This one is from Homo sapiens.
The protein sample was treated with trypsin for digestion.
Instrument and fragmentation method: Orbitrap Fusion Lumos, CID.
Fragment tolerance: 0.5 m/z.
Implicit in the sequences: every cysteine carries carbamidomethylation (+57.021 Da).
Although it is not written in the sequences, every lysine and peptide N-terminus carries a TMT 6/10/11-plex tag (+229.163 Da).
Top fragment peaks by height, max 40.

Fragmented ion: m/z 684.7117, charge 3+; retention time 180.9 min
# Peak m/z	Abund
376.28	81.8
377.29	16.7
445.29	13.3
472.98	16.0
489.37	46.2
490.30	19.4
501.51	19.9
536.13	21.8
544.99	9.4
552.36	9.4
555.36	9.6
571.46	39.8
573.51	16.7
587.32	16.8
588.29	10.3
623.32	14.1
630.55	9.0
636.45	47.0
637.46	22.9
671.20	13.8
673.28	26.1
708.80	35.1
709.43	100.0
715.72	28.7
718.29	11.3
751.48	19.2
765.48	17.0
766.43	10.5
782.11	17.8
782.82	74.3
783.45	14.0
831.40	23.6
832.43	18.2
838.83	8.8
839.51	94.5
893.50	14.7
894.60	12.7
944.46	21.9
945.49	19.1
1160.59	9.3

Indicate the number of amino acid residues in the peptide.
The peptide has 14 residues.

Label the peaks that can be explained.
y1 +K at 376.28, y2 +L at 489.37, y3 +F at 636.45, y4 +E at 765.48, y5 +Q at 893.50, b4 at 718.29, b5 +I at 831.40, b6 +L at 944.46, b7^2 +G at 501.51, b8^2 +S at 544.99, b11^2 +AQE at 708.80, b12^2 +F at 782.82, b13^2 +L at 838.83, b9-H2O^2 at 571.46, y1 13C at 377.29, y2 13C at 490.30, y3 13C at 637.46, y4 13C at 766.43

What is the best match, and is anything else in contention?
  DCNVILGSAQEFLK, probability 0.99

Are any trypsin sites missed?
None.